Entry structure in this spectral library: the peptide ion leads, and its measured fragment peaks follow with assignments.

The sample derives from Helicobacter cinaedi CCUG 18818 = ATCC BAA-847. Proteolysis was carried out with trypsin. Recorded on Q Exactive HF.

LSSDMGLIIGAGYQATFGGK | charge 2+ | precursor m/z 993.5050
201.123 → 10 <b2>
261.155 → 23 <y3>
284.159 → 20
284.196 → 12 <int GLI>
290.098 → 12 <int SSD>
302.150 → 20
304.095 → 11 <int DMG>
403.181 → 16 <b4>
408.224 → 32 <y4>
415.237 → 10 <int MGLI>
417.178 → 12 <int DMGL>
458.221 → 11
460.143 → 13
471.246 → 11
504.212 → 14
509.272 → 38 <y5>
555.216 → 12
563.244 → 9
573.227 → 26 <b6-H2O>
580.310 → 35 <y6>
591.243 → 28 <b6>
617.296 → 9
659.308 → 18
668.303 → 12
676.332 → 15 <a7>
686.315 → 21 <b7-H2O>
691.344 → 12 <y7-NH3>
704.328 → 30 <b7>
708.368 → 14 <y7>
799.402 → 9 <b8-H2O>
817.410 → 11 <b8>
871.427 → 11 <y8>
928.451 → 36 <y9>
999.488 → 20 <y10>
1056.510 → 100 <y11>
1115.559 → 10
1169.595 → 75 <y12>
1282.679 → 34 <y13>
1452.789 → 12 <y15>
1571.762 → 11
Confidence: firm

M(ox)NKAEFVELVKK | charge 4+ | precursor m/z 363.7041
101.071 → 7
102.055 → 27 <imm(E)>
110.072 → 6
120.081 → 92 <imm(F)>
129.102 → 100 <y1-H2O>
130.087 → 15 <y1-NH3>
136.076 → 8
147.113 → 29 <y1>
175.119 → 9
201.123 → 9 <int VE-CO>
215.139 → 6 <int EL-CO>
219.149 → 27 <int FV-CO>
228.170 → 22 <int VK>
229.118 → 13 <int VE>
231.113 → 6 <b4²⁺>
243.133 → 8 <int EL>
244.184 → 7 <y4²⁺>
247.144 → 10 <int FV>
248.161 → 7
257.197 → 12 <y2-H2O>
275.208 → 48 <y2>
281.125 → 12
299.700 → 19 <y5-H2O²⁺>
307.140 → 6
324.167 → 7
342.204 → 9 <int VEL>
347.702 → 11 <prec-CH4SO⁴⁺>
347.956 → 8 <prec-CH4SO⁴⁺ M+1>
358.239 → 15 <y6²⁺>
372.707 → 14
374.277 → 31 <y3>
431.776 → 8 <y7²⁺>
453.211 → 7
487.361 → 33 <y4>
590.286 → 6
598.394 → 16 <y5-H2O>
600.278 → 13
616.403 → 52 <y5>
622.306 → 7
715.472 → 14 <y6>
Confidence: firm

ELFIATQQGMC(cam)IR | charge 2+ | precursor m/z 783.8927
110.072 → 10
120.081 → 48 <imm(F)>
129.102 → 12
136.076 → 3
175.119 → 13 <y1>
185.129 → 3 <int IA>
197.128 → 7
215.139 → 39 <a2>
225.123 → 7 <b2-H2O>
230.114 → 4 <int TQ>
233.165 → 22 <int LF-CO>
243.134 → 58 <b2>
261.159 → 12 <int LF>
288.203 → 5 <y2>
314.173 → 6
332.198 → 4 <int FIA>
343.162 → 4
344.197 → 4
345.181 → 5
372.191 → 14 <b3-H2O>
390.202 → 30 <b3>
431.207 → 4 <y3-NH3>
448.238 → 9 <y3>
457.280 → 6
485.277 → 5 <b4-H2O>
503.288 → 4 <b4>
579.276 → 6 <y4>
636.295 → 34 <y5>
747.316 → 6
764.352 → 27 <y6>
874.405 → 3
875.380 → 8 <y7-NH3>
892.413 → 26 <y7>
976.435 → 4 <y8-NH3>
993.462 → 65 <y8>
1046.486 → 12 <y9-H2O>
1064.498 → 100 <y9>
1159.571 → 3 <y10-H2O>
1177.581 → 32 <y10>
1324.652 → 13 <y11>
Confidence: firm